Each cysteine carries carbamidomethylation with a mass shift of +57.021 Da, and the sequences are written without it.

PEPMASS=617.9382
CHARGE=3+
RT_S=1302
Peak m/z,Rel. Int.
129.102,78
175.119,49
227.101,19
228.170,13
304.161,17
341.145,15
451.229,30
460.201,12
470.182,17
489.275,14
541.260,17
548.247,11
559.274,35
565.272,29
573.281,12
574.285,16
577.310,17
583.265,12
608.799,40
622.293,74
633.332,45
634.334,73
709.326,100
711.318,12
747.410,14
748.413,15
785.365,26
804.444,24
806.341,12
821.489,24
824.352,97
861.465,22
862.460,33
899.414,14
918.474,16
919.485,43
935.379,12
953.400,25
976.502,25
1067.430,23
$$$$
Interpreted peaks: y6 (709.326), y7 (824.352), y5 (622.293), y1 (175.119), b5 (559.274), y3 (451.229), y4 (565.272), b7 (785.365), y8 (953.400), y9 (1067.430), int. PE (227.101), y2 (304.161), b5-H2O (541.260), int. PEN (341.145), b8 (899.414), b2 (228.170), y7-H2O (806.341), y8-H2O (935.379), int. KDES (460.201), y4-NH3 (548.247)
Shortlist:
1. VKDESPENEDSGNFER	almost certain
Modifications: none
Formula: C75H114N22O33
Monoisotopic mass: 1850.7919 Da
Error: +0.5 ppm
Share of listed intensity explained: 53%
Measured neutral mass: 1850.793 Da
Order not fixed by the main ion series: V1-K2, D3-S5, P6-E7

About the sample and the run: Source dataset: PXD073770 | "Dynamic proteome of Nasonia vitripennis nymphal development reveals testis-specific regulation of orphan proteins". Sampled organism(s): Nasonia vitripennis. The enzyme used for digestion was trypsin. These spectra were measured on Q Exactive HF.